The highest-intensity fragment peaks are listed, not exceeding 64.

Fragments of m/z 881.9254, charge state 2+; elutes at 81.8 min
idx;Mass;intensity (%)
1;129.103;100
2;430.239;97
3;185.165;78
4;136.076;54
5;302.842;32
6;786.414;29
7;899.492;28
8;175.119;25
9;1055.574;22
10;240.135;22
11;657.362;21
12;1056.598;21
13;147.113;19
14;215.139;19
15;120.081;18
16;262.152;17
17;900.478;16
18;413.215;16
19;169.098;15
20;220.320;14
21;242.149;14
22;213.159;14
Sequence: AGLGM[+15.9949]M[+15.9949]DGVLENIPSAR, highly likely, 90%
PTMs: oxidation on M5 and oxidation on M6; Monoisotopic mass: 1761.8390 Da; Share of listed intensity explained: 37%; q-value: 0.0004; Protein match: Uracil phosphoribosyltransferase (upp, B4EY88); Organism: Proteus mirabilis; Observed mass: 1761.836 Da; Order not fixed by the main ion series: A1-L3, G4-D7, G8-V9, N12-I13, P14-A16
Explained peaks: y1 (175.119); b3 (242.149); y4-NH3 (413.215); y4 (430.239); y6 (657.362); y7 (786.414); y8 (899.492); y10 (1055.574)

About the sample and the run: Species listed for the study: Candida albicans and Proteus mirabilis HI4320. Sample details: strain: HI4320; medium: KBM cell culture medium; treatment: none (unconditioned medium); time: 5 h. Proteins were cut into peptides with trypsin. Spectrometer: Q Exactive HF.